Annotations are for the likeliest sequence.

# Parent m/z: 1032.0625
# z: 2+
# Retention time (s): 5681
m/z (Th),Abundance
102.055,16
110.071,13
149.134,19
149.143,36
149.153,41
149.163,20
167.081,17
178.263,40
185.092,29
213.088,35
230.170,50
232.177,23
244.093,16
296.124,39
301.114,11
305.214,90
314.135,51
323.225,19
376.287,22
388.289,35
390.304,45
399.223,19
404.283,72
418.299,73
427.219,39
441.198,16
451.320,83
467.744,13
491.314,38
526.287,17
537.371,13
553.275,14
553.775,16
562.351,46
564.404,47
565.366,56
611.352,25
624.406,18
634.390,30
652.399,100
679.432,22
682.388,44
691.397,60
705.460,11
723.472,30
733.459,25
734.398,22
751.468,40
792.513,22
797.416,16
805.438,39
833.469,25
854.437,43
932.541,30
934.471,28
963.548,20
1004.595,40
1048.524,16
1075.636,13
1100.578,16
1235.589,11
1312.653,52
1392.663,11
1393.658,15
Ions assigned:
451.320	y(1) +K(tmtpro)
611.352	y(2) +C(cam)
682.388	y(3) +A
797.416	y(4) +D
854.437	y(5) +G
1100.578	y(7) +FV
1312.653	y(9) +PD
418.299	b(1) +(tmtpro)-L
565.366	b(2) +F
652.399	b(3) +S
751.468	b(4) +V
963.548	b(6) +PD
634.390	b(3)-H2O
733.459	b(4)-H2O
390.304	a(1)
537.371	a(2)
624.406	a(3)
723.472	a(4)
244.093	int(GDA)
305.214	cleaved tag
First choice: (tmtpro)-LFSVPDFVGDAC(cam)K(tmtpro) (confidence 99%)
Theoretical neutral mass: 2062.1054 Da | Bonds covered: 10 of 12 | From protein: Major vault protein (Mvp, Q9EQK5) | Organism: Mus musculus

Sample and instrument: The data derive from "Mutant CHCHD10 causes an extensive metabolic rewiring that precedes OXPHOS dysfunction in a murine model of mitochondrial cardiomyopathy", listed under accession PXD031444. The analysed material came from Mus musculus. Experimental condition: material: heart. Digestion was done with trypsin. The mass spectrometer used was Orbitrap Fusion Lumos, with HCD as the fragmentation method.